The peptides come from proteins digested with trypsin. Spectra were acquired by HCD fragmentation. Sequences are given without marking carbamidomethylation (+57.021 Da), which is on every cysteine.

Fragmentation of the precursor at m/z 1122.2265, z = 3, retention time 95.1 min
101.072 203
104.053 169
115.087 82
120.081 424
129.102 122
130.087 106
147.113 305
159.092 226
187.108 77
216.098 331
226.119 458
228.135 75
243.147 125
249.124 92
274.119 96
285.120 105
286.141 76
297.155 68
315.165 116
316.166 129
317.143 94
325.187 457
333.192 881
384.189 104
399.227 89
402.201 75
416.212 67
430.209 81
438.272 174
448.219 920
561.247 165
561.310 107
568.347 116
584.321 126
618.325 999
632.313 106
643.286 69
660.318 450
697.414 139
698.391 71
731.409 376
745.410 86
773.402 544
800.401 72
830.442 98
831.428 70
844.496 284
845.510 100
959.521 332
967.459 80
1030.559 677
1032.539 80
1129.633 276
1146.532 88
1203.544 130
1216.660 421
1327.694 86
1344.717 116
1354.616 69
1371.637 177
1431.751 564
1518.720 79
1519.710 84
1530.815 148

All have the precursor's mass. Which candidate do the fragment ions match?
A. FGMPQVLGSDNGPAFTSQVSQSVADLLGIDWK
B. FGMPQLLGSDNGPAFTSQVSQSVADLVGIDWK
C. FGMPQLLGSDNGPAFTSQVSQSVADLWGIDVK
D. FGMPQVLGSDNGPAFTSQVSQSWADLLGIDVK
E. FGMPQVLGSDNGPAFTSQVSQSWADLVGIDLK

A = FGMPQVLGSDNGPAFTSQVSQSVADLLGIDWK.

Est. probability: 0.99
Assignments:
  101.072 Q immonium
  104.053 M immonium
  120.081 F immonium
  129.102 y1-H2O
  130.087 y1-NH3
  147.113 y1
  159.092 W immonium
  187.108 internal VS
  216.098 y3-NH3++
  226.119 internal PQ
  228.135 internal QV
  249.124 internal FT
  286.141 internal VAD
  297.155 internal SQV-H2O
  315.165 internal SQV
  316.166 y2-NH3
  325.187 internal PQV
  333.192 y2
  399.227 internal VADL
  402.201 internal SQVS
  416.212 internal TSQV
  430.209 y3-H2O
  438.272 internal PQVL
  448.219 y3
  561.247 b5
  561.310 y4
  618.325 y5
  643.286 b6-NH3
  660.318 b6
  731.409 y6
  745.410 a7
  773.402 b7
  844.496 y7
  959.521 y8
  1030.559 y9
  1129.633 y10
  1146.532 b11
  1203.544 b12
  1216.660 y11
  1327.694 y12-NH3
  1344.717 y12
  1354.616 b14-NH3
  1371.637 b14
  1431.751 y13
  1530.815 y14